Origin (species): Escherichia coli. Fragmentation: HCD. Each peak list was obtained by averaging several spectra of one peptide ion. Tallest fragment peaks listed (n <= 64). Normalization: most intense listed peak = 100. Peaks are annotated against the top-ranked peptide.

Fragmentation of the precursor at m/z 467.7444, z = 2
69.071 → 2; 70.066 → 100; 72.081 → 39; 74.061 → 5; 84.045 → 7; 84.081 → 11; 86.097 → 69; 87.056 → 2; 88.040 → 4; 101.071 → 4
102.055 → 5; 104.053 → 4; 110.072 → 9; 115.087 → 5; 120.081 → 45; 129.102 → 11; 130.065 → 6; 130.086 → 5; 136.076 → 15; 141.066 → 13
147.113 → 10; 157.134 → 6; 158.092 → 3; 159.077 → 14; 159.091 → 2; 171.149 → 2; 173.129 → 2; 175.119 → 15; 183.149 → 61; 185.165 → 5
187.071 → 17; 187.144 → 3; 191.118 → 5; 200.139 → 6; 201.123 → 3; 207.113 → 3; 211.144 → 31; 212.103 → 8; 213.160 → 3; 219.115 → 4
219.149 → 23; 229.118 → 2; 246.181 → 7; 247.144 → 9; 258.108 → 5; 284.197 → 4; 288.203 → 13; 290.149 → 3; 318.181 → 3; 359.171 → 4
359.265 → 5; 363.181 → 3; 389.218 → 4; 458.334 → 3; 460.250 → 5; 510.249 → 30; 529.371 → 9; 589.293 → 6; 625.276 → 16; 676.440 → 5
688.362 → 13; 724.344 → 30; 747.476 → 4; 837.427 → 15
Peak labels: y_1 at 175.119, y_3 at 363.181, y_4 at 510.249, y_5 at 625.276, y_6 at 724.344, y_7 at 837.427, b_2 at 211.144, y_1-17 at 158.092, a_2 at 183.149, internal LV-28 at 185.165, internal LV at 213.160, imm(P) at 70.066, imm(V) at 72.081, imm(L/I) at 86.097, imm(D) at 88.040, imm(M) at 104.053, imm(F) at 120.081
Assignment: PLVDFGMR 99%
Modified residues: none | Backbone bonds with an ion: 6 of 7 | Species: Escherichia coli